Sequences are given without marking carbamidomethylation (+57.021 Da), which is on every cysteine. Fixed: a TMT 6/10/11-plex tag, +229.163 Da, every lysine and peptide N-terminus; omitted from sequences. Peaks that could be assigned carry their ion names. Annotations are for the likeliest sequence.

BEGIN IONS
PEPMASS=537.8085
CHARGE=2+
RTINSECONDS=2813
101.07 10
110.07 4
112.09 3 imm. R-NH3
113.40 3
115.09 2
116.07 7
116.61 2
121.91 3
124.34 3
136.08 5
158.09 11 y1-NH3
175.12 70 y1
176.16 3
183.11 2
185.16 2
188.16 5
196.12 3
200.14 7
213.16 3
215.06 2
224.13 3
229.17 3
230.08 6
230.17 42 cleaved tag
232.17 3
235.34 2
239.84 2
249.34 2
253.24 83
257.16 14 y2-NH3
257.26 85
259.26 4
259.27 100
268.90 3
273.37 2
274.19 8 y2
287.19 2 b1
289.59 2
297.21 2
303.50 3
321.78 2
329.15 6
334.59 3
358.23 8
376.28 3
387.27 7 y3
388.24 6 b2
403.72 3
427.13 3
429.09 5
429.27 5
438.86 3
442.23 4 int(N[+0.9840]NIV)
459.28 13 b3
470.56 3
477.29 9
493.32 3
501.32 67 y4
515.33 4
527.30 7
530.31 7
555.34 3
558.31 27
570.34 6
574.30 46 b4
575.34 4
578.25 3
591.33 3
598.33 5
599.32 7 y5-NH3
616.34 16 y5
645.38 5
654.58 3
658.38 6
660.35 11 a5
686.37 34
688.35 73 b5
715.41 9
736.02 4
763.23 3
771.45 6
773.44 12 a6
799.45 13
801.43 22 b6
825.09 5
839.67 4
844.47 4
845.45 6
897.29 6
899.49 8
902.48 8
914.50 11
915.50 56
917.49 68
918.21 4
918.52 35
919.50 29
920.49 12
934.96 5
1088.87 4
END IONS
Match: GTAN[+0.9840]NIVR
Posterior probability: 99%
Formula: C42[13C]4H80N13[15N]O15
Error: -0.7 ppm
Explained intensity: 34%
Order not shown by the fragments: none

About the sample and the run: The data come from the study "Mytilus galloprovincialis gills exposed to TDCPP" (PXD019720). Source species: Mytilus galloprovincialis. Sample details: run type: fraction series; material: gills; mixed conditions: control, solvent control (acetone) and TDCPP 10 µg/L at 7 and 28 days; extract: high pH reversed-phase peptide fraction; fraction: fraction 2. Proteolysis: trypsin. MS/MS acquired on LTQ Orbitrap Elite.